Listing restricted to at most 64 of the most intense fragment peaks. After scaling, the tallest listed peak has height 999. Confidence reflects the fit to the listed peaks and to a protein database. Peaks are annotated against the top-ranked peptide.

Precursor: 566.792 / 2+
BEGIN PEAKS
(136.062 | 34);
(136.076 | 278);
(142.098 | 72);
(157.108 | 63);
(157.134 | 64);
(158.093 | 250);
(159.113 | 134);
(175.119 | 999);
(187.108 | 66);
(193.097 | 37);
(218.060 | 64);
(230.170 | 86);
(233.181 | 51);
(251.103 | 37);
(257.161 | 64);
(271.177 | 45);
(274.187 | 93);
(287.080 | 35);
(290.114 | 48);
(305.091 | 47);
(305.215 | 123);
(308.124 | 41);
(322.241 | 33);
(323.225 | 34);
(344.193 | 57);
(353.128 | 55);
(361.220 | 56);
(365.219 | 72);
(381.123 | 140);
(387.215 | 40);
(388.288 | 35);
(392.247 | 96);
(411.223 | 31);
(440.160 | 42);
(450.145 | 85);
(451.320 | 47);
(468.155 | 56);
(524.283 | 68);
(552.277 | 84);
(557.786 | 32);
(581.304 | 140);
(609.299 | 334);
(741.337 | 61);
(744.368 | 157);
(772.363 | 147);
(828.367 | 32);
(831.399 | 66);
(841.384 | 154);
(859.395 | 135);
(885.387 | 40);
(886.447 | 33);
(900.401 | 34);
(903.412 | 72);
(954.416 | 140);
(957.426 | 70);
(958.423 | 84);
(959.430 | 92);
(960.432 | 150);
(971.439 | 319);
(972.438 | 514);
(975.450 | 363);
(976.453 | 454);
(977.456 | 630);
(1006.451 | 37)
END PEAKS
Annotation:
imm(Y) 136.076
y1-H2O 157.108
y1-NH3 158.093
y1 175.119
y2-NH3 257.161
y2 274.187
internal-GYS-H2O 290.114
whole tag 305.215
internal-GYS 308.124
y3-NH3 344.193
y3 361.220
internal-C[+57.0215]GY 381.123
b1 392.247
internal-C[+57.0215]GYS 468.155
y4 524.283
b2 552.277
precursor-H2O 2+ 557.786
y5 581.304
b3 609.299
y6 741.337
a4 744.368
b4 772.363
a5 831.399
b5-H2O 841.384
b5 859.395
Top candidate: [+304.2071]-SC[+57.0215]GYSVR (0.99)
PTMs: a TMTpro tag on the N-terminus and carbamidomethylation on C2
Chemical formula: C41[13C]7H78N12[15N]2O15S
Calculated monoisotopic mass: 1131.5667 Da
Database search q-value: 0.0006
Protein match: ATP-dependent RNA helicase A (Dhx9, O70133)
Taxon: Mus musculus
Precursor neutral mass: 1131.569 Da

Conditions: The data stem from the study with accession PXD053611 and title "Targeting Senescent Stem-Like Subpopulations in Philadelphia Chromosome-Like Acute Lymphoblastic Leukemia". Biological source: Mus musculus. Recorded for this sample: run type: fraction series; material: leukemia cells from xenograft; health: CRLF2-rearranged Ph-like B-cell acute lymphoblastic leukemia; treatment: ruxolitinib in vivo; extract: TiO2 phosphopeptide enrichment; mixed channels: ruxolitinib 0, 3, 7, 28, 56 days in two xenograft models; fraction: 6. The proteins underwent trypsin digestion. Instrument = Q Exactive HF; fragmentation = HCD.